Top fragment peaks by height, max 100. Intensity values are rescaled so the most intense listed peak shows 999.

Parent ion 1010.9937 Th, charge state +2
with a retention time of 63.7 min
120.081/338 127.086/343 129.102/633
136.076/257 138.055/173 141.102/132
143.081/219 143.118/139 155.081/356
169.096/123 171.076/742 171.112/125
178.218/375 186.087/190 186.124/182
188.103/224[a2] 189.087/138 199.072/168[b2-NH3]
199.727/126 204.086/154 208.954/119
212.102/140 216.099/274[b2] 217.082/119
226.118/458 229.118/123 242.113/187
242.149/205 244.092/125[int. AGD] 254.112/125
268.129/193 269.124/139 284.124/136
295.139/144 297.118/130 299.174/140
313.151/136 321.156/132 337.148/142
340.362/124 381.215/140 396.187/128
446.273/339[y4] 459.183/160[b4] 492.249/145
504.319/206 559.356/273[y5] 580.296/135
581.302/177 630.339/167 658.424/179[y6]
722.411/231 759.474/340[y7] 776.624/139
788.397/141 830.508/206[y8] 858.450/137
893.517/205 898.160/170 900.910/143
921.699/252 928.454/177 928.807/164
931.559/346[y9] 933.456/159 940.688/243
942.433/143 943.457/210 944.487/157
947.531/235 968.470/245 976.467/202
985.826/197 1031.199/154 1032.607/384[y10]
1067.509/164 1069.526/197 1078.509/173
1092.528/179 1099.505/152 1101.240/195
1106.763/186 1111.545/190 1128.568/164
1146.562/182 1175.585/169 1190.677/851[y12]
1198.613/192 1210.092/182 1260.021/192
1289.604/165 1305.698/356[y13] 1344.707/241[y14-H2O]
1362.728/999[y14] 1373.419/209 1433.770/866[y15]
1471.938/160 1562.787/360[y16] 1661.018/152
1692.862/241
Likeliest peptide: NTNEEAGDGTTTATVLARSI
Confidence in the match: 0.99
Also possible: none found
Error: +1.0 ppm; Explained intensity: 30%; Backbone bonds with an ion: 13 of 19; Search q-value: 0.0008; Protein match: 60 kDa heat shock protein, mitochondrial (HSPD1, P10809); Residues: 104-123; Taxon: Homo sapiens; Measured neutral mass: 2019.973 Da

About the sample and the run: The sample originates from Homo sapiens. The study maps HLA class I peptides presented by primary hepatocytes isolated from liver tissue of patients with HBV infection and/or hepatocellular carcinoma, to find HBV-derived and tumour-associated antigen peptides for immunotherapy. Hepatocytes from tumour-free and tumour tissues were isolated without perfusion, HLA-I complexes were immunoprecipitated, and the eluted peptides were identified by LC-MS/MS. Sample details: extract: HLA-I bound peptides (immunoprecipitation). Which protease was used? None; the peptides were measured undigested. Precursors were fragmented using HCD; instrument: Orbitrap Fusion Lumos.